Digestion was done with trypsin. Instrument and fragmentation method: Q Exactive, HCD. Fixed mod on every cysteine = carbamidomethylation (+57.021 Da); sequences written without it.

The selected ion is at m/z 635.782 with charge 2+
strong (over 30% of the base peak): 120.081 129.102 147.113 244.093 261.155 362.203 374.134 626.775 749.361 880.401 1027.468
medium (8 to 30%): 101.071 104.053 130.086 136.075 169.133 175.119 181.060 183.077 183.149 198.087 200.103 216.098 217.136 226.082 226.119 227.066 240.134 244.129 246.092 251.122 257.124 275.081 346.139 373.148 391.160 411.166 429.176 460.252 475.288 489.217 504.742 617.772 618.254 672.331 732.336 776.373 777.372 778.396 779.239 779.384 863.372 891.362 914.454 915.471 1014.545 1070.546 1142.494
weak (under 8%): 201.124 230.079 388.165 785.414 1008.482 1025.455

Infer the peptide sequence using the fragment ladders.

Neutral precursor mass: 1269.549 Da, from m/z 635.782 at charge 2+.

y ladder, read from the C-terminal end, beginning with water plus a proton (19.018):
y1 147.113: +128.095 = K
y2 261.155: +114.042 = N
y3 362.203: +101.048 = T
y4 475.288: +113.085 = L/I
y6 749.361: +274.073 = a gap consistent with C(+57.02) + N
y7 880.401: +131.040 = M
y8 1027.468: +147.067 = F
y9 1142.494: +115.026 = D
MH+ minus the last y ion: 128.06 = Q

b ions, from the N-terminus, starting at a proton (1.007):
b2 244.093: +243.086 = a gap consistent with D + Q, or E + N, or G + W
b3 391.160: +147.067 = F

Sequence with mass gaps: QDFM[274.073]LTNK. Each L may be isoleucine.

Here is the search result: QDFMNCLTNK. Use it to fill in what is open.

274.073 Da is NC(+57.02), whose residues add up to 274.074.
Whole peptide: calculated 1269.548 Da, measured 1269.549.

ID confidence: 0.99
Fragment matches: 147.113: y1, 261.155: y2, 362.203: y3, 475.288: y4, 749.361: y6, 880.401: y7, 1027.468: y8, 1142.494: y9, 244.093: b2, 391.160: b3, 129.102: y1-H2O, 130.086: y1-NH3, 244.129: y2-NH3, 732.336: y6-NH3, 863.372: y7-NH3, 226.082: b2-H2O, 227.066: b2-NH3, 373.148: b3-H2O, 374.134: b3-NH3, 101.071: a1, 216.098: a2, 626.775: precursor-H2O++, 246.092: internal-MN, 275.081: internal-NC, 388.165: internal-NCL, 104.053: Imm-M, 120.081: Imm-F